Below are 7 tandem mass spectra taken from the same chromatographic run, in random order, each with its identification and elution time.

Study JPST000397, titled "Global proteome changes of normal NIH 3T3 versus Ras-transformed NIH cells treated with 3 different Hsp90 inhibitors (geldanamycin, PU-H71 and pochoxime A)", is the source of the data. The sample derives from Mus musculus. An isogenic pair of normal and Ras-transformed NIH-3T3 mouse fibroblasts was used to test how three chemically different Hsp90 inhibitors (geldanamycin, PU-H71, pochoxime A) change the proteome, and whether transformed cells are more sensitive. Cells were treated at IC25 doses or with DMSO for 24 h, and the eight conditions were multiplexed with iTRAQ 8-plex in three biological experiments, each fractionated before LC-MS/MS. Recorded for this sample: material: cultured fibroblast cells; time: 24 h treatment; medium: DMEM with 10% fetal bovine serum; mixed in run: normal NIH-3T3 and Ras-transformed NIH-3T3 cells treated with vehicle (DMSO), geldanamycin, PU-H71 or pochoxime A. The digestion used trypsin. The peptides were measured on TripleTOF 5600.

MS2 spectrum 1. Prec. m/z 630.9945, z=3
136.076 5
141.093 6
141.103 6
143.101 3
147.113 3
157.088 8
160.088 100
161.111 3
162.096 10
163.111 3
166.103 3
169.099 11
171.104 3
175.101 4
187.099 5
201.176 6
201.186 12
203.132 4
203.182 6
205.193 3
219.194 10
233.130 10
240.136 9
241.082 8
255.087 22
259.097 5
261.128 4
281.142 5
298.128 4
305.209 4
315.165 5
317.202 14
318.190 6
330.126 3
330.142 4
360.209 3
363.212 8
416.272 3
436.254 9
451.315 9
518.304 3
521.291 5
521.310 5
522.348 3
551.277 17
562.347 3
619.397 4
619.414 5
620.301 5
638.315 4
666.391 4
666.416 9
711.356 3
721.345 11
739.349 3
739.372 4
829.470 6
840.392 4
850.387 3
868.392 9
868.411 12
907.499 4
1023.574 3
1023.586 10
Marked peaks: 451.315 = y1 +K(itraq8), 666.416 = y3 +SQ, 829.470 = y4 +Y, 1023.574 = y6 +PP, 436.254 = b1 +(itraq8)-M, 551.277 = b2 +D, 638.315 = b3 +S, 739.349 = b4 +T, 868.411 = b5 +E, 562.347 = y2-NH3, 620.301 = b3-H2O, 721.345 = b4-H2O, 850.387 = b5-H2O, 136.076 = immonium Y, 305.209 = tag ion
Ranking:
1. (itraq8)-MDSTEPPYSQK(itraq8), probability 99%
Recorded at 20.4 min

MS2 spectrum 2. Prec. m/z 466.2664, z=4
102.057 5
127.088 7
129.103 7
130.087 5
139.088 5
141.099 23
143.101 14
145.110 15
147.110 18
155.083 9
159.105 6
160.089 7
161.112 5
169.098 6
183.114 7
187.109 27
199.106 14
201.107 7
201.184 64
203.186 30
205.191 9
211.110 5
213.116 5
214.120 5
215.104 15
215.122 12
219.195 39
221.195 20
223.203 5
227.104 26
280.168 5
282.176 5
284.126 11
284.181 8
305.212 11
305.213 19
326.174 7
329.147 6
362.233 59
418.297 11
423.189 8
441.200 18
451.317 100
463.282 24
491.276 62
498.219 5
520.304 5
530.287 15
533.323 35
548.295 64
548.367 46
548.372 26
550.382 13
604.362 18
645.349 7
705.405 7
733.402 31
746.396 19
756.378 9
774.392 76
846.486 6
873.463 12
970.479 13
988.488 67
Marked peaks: 451.317 = y1 +K(itraq8), 548.372 = y2 +P, 362.233 = b1 +(itraq8)-G, 491.276 = b2 +E, 548.295 = b3 +G, 645.349 = b4 +P, 774.392 = b5 +E, 873.463 = b6 +V, 988.488 = b7 +D, 530.287 = b3-H2O, 756.378 = b5-H2O, 970.479 = b7-H2O, 463.282 = a2, 520.304 = a3, 746.396 = a5, 127.088 = GP-CO internal, 155.083 = GP internal, 187.109 = VD-CO internal, 199.106 = PE-CO internal, 214.120 = VN internal, 215.104 = VD internal, 227.104 = PE internal, 284.126 = EGP internal, 329.147 = DVN internal, 441.200 = PEVD internal, 305.212 = tag ion
Ranking:
1. (itraq8)-GEGPEVDVNLPK(itraq8), probability 99%
Recorded at 28.3 min

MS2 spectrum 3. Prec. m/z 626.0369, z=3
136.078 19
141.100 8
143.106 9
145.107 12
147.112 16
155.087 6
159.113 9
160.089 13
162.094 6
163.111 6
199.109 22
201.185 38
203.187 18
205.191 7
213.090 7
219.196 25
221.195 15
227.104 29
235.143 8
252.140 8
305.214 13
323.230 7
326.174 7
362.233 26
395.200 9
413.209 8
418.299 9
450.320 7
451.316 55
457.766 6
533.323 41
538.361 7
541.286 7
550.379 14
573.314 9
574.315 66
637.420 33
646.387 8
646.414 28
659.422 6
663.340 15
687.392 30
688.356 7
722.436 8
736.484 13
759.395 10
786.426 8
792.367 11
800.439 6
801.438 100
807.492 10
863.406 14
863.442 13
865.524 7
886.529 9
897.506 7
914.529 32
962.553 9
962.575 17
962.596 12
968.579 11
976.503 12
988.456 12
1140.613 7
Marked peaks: 451.316 = y1 +K(itraq8), 550.379 = y2 +V, 637.420 = y3 +S, 736.484 = y4 +V, 865.524 = y5 +E, 962.575 = y6 +P, 362.233 = b1 +(itraq8)-G, 574.315 = b3 +PD, 687.392 = b4 +I, 801.438 = b5 +N, 914.529 = b6 +L, 1140.613 = b8 +PE, 897.506 = b6-NH3, 886.529 = a6, 305.214 = tag ion
Ranking:
1. (itraq8)-GPDINLPEVSVK(itraq8), probability 99%
Recorded at 34.2 min

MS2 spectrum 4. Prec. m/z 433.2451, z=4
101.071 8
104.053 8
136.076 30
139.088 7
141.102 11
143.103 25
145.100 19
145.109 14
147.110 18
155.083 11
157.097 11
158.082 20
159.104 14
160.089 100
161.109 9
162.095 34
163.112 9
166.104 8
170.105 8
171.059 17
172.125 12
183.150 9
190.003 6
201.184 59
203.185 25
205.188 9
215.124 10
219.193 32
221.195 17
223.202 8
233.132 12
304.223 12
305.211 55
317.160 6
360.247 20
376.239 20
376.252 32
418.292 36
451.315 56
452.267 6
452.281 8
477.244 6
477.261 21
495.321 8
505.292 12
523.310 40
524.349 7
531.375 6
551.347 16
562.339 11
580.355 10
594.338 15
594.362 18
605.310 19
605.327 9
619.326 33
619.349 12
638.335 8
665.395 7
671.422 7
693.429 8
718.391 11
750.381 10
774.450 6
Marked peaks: 451.315 = y1 +K(itraq8), 580.355 = y2 +E, 376.252 = b1 +(itraq8)-A, 523.310 = b2 +F, 594.362 = b3 +A, 665.395 = b4 +A, 495.321 = a2, 101.071 = immonium Q, 305.211 = tag ion
Ranking:
1. (itraq8)-AFAAQEDLEK(itraq8), probability 99%
Recorded at 27.5 min

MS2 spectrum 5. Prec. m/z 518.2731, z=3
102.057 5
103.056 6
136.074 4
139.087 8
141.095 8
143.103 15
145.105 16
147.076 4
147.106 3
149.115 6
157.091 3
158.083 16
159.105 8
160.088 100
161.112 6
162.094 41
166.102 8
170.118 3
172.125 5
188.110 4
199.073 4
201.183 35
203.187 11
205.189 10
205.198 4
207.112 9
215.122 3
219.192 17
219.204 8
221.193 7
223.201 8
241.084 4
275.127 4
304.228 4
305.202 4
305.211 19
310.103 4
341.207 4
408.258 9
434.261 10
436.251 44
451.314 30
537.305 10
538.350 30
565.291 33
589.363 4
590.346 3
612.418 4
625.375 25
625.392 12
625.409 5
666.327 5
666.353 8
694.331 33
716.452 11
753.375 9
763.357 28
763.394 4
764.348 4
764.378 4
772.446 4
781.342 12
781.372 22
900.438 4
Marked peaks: 451.314 = y1 +K(itraq8), 538.350 = y2 +S, 625.375 = y3 +S, 772.446 = y4 +F, 436.251 = b1 +(itraq8)-M, 565.291 = b2 +E, 694.331 = b3 +E, 781.372 = b4 +S, 763.357 = b4-H2O, 408.258 = a1, 537.305 = a2, 666.353 = a3, 753.375 = a4, 305.211 = tag ion
Ranking:
1. (itraq8)-MEESFSSK(itraq8), probability 99%
Recorded at 22.9 min

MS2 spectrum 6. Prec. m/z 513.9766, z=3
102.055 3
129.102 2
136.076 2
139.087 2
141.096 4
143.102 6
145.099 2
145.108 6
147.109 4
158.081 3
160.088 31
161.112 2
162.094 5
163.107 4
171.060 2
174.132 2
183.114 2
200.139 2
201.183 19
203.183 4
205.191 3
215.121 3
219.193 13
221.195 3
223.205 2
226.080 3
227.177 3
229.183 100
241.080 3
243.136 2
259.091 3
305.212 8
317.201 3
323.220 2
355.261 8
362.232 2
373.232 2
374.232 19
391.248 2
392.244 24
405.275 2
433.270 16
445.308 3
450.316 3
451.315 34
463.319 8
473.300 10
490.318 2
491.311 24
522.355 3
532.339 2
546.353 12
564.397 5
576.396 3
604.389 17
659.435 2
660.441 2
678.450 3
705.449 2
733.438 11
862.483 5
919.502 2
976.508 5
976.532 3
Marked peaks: 451.315 = y1 +K(itraq8), 564.397 = y2 +I, 678.450 = y3 +N, 392.244 = b1 +(itraq8)-S, 491.311 = b2 +V, 604.389 = b3 +I, 733.438 = b4 +E, 862.483 = b5 +E, 976.532 = b6 +N, 919.502 = y5-NH3, 473.300 = b2-H2O, 463.319 = a2, 576.396 = a3, 102.055 = immonium E, 305.212 = tag ion
Ranking:
1. (itraq8)-SVIEENIK(itraq8), probability 99%
Recorded at 24.9 min

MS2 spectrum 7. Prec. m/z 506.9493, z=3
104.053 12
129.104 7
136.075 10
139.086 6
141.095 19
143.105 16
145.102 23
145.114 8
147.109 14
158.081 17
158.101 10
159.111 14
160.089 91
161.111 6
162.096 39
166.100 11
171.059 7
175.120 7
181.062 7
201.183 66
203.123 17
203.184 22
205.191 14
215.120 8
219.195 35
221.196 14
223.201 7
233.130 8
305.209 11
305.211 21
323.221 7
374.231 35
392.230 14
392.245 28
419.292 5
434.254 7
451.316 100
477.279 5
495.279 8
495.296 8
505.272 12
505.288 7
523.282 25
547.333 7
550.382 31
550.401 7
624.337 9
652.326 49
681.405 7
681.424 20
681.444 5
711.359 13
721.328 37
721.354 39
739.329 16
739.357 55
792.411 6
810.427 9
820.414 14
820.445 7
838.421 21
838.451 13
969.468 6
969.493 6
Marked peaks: 451.316 = y1 +K(itraq8), 550.382 = y2 +V, 681.424 = y3 +M, 392.245 = b1 +(itraq8)-S, 523.282 = b2 +M, 652.326 = b3 +E, 739.357 = b4 +S, 838.421 = b5 +V, 969.468 = b6 +M, 505.272 = b2-H2O, 820.414 = b5-H2O, 711.359 = a4, 810.427 = a5, 104.053 = immonium M, 305.211 = tag ion
Ranking:
1. (itraq8)-SMESVMVK(itraq8), probability 99%
Recorded at 25.5 min